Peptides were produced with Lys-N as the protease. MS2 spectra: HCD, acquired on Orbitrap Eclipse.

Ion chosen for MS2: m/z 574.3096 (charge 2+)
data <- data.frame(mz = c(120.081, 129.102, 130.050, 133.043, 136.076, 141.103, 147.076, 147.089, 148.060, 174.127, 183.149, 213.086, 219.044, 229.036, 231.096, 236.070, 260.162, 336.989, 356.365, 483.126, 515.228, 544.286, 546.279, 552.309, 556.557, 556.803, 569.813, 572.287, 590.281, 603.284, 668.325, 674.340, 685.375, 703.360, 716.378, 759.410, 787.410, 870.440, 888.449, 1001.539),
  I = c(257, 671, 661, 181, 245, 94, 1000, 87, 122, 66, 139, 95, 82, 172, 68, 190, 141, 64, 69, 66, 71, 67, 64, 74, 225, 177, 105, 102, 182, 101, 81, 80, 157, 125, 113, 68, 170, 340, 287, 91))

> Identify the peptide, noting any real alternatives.
KNIC[+57.0215]SLATIQ (confident, 99%)

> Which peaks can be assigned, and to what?
y1-NH3: 130.05
imm C(cam): 133.04
y1: 147.08
y2: 260.16
b5: 603.28
b6: 716.38
a7: 759.41
b7: 787.41
b8-H2O: 870.44
b8: 888.45
b9: 1001.54

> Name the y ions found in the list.
y1 and y2.

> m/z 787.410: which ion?
That peak, m/z 787.410, is b7: the first 7 residues (KNICSLA), charge 1+.